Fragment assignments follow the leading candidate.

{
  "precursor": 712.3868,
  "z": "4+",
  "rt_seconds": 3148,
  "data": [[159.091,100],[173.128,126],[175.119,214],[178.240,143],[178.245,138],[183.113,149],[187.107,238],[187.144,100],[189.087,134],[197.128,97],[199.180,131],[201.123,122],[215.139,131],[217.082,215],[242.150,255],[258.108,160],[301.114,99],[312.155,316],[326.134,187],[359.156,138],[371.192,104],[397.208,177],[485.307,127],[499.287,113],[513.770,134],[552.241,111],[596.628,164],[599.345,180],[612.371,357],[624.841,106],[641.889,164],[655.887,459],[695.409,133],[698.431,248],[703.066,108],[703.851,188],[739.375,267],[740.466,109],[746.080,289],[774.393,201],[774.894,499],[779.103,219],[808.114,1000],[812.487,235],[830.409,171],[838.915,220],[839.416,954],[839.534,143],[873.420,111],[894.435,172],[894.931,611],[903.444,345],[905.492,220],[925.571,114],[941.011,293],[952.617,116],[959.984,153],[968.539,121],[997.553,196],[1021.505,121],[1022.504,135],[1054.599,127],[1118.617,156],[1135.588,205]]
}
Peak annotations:
- 175.119: y_1
- 513.770: y_8^2+
- 905.492: y_15^2+
- 941.011: y_16^2+
- 997.553: y_17^2+
- 703.066: y_18^3+
- 1118.617: y_19^2+
- 746.080: y_19^3+
- 779.103: y_20^3+
- 808.114: y_21^3+
- 326.134: b_3
- 183.113: a_2
- 371.192: int QEL
Proposed peptide: (-17.03)-QVDVSVELLASLKQDLVHKEQELSR [90%]
Modifications: cyclisation to pyroglutamate on the N-terminus
Elemental formula: C124H208N34O42
Bonds covered: 10 of 24
Precursor neutral mass: 2845.518 Da
Stretches of unproven order: Q1-D3, S11-V17, H18-S24

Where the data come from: Taxonomy: Homo sapiens. Conditions of this sample: material: post mortem brain cortex. Digestion was done with trypsin. Instrument = Orbitrap Fusion Lumos; fragmentation = HCD.